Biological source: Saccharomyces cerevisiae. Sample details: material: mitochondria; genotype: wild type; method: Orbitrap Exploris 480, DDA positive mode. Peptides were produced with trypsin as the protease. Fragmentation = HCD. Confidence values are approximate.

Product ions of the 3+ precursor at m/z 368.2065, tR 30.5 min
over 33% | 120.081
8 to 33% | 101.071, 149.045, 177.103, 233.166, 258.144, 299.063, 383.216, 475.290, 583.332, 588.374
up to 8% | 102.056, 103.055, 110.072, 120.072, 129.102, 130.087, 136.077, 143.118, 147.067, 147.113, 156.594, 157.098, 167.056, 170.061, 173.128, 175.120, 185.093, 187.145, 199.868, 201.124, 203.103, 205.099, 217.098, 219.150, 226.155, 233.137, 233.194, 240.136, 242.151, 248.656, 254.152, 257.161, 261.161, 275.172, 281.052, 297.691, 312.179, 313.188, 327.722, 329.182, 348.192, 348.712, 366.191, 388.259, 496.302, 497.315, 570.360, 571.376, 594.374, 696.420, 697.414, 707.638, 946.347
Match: GFTTISIAHR
Posterior probability: 99%
PTMs: none
Calculated monoisotopic mass: 1101.5931 Da
Error: +4.1 ppm
Matched intensity: 49%
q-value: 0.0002
Measured neutral mass: 1101.598 Da
Identified fragments: 175.120 is y1, 312.179 is y2, 156.594 is y2^2, 383.216 is y3, 496.302 is y4, 248.656 is y4^2, 583.332 is y5, 696.420 is y6, 348.712 is y6^2, 205.099 is b2, 366.191 is y3-NH3, 177.103 is a2, 173.128 is IS-CO internal, 185.093 is TT-H2O internal, 201.124 is IS internal, 203.103 is TT internal, 110.072 is immonium H, 120.081 is immonium F